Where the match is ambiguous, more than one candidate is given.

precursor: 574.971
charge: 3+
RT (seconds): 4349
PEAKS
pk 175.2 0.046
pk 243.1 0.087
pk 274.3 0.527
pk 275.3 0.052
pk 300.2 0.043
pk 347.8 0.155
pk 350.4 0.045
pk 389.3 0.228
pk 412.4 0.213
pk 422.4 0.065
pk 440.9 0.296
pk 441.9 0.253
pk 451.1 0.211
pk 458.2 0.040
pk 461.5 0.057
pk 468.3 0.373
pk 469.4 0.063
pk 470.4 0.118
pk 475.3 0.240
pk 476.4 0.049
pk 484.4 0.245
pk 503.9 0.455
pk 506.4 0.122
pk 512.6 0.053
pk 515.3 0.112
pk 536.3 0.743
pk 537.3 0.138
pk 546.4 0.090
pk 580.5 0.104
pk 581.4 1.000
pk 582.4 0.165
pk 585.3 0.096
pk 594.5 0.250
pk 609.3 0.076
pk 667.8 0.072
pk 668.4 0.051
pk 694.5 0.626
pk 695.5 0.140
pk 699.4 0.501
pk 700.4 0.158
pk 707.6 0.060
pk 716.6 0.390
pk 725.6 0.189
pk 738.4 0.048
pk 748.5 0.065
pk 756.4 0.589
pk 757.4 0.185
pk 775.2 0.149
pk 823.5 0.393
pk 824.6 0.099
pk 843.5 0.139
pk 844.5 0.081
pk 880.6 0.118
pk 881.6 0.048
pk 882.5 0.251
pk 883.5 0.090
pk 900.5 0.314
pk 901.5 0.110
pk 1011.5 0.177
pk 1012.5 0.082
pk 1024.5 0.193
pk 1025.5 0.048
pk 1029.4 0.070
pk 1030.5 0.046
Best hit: [+304.2054]-YILEGSGYFDVR
Est. probability: 99%
Modifications: an iTRAQ 8-plex tag on the N-terminus
Elemental formula: C73[13C]7H119N18[15N]O23
Calculated monoisotopic mass: 1721.8931 Da
Intensity explained: 84%
Backbone bonds with an ion: 11 of 11
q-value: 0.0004
Protein: Acireductone dioxygenase (Adi1, Q562C9)
Location: 97-108
Measured neutral mass: 1721.891 Da
Order not shown by the fragments: none
What each peak is: y1 175.2 | y2 274.3 | y5++ 350.4 | y3 389.3 | y7++ 422.4 | y8++ 451.1 | b1 468.3 | b1 isotope 469.4 | b6-H2O++ 475.3 | b6++ 484.4 | b7-H2O++ 503.9 | y9-H2O++ 506.4 | y9++ 515.3 | y4 536.3 | y4 isotope 537.3 | b2 581.4 | b2 isotope 582.4 | b8++ 594.5 | b9++ 667.8 | b3 694.5 | b3 isotope 695.5 | y5 699.4 | y5 isotope 700.4 | b10-H2O++ 716.6 | b10++ 725.6 | y6-H2O 738.4 | y6 756.4 | y6 isotope 757.4 | b11++ 775.2 | b4 823.5 | b4 isotope 824.6 | y7 843.5 | y7 isotope 844.5 | b5 880.6 | b5 isotope 881.6 | y8-H2O 882.5 | y8-H2O isotope 883.5 | y8 900.5 | y8 isotope 901.5 | y9-H2O 1011.5 | y9-H2O isotope 1012.5 | b7 1024.5 | b7 isotope 1025.5 | y9 1029.4 | y9 isotope 1030.5

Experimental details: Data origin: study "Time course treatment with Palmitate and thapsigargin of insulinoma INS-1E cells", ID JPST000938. The sample analysed here came from Rattus rattus. Recorded for this sample: material: INS-1E insulinoma cells; strain: INS-1E. The enzyme used for digestion was trypsin. Instrument: LTQ Orbitrap Velos; fragmentation: CID. Low-resolution MS/MS; allow 0.5 m/z on fragment masses.